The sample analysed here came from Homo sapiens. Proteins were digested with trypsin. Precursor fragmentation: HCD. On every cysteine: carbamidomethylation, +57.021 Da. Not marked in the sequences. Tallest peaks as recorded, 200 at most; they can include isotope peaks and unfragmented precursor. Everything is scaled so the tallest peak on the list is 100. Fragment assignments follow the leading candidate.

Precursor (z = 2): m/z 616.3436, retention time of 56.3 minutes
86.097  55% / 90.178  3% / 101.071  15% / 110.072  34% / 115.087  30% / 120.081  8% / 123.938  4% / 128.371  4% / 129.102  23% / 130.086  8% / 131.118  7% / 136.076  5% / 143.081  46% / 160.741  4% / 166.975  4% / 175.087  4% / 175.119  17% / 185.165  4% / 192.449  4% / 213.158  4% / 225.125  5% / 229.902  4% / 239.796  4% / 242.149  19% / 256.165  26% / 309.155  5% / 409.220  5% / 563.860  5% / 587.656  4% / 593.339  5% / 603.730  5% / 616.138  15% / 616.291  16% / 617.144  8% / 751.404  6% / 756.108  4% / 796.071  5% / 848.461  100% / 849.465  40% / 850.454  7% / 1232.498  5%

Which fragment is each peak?
86.097 is Imm-L/I | 101.071 is Imm-Q | 115.087 is a1 | 120.081 is Imm-F | 143.081 is b1 | 175.119 is y1 | 242.149 is int(LQ) | 256.165 is b2 | 409.220 is y3 | 593.339 is y5 | 751.404 is y7 | 848.461 is y8 | 849.465 is y8 M+1

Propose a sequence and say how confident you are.
[+43.0058]-VLQPGTALFSR, probability 99%

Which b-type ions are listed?
b1 and b2.